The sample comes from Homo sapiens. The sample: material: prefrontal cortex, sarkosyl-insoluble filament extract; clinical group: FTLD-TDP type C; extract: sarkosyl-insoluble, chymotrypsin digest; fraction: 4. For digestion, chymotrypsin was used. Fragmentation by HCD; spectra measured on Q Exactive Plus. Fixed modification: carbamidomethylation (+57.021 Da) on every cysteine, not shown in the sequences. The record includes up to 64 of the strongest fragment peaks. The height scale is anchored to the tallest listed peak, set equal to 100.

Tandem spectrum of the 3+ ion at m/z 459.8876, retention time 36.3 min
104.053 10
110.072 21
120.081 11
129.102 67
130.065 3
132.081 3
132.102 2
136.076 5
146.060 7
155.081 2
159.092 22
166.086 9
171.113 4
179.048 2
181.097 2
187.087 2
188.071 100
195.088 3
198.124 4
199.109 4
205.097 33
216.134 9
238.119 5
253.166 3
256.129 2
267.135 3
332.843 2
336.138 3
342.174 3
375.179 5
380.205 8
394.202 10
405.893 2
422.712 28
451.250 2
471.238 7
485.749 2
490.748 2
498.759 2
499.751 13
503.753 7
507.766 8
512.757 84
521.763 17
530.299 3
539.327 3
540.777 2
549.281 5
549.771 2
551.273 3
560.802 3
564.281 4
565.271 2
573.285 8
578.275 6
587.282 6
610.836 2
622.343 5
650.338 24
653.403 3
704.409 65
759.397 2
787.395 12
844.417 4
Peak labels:
| m/z | ion |
|---|---|
| 205.097 | y1 |
| 336.138 | y2 |
| 650.338 | b6 |
| 787.395 | b7 |
| 394.202 | b7++ |
| 844.417 | b8 |
| 422.712 | b8++ |
| 471.238 | b9++ |
| 521.763 | b10++ |
| 587.282 | b11++ |
| 187.087 | y1-H2O |
| 253.166 | b2-NH3 |
| 512.757 | b10-H2O++ |
| 578.275 | b11-H2O++ |
| 622.343 | a6 |
| 759.397 | a7 |
| 155.081 | int. GP |
| 171.113 | int. PT-CO |
| 181.097 | int. PT-H2O |
| 195.088 | int. HG |
| 199.109 | int. PT |
| 238.119 | int. GPT-H2O |
| 256.129 | int. GPT |
| 104.053 | imm M |
| 110.072 | imm H |
| 159.092 | imm W |
Sequence: LRDGAHHGPTMW [0.99]
Elemental formula: C60H88N20O16S
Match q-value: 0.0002
Order not shown by the fragments: L1-H6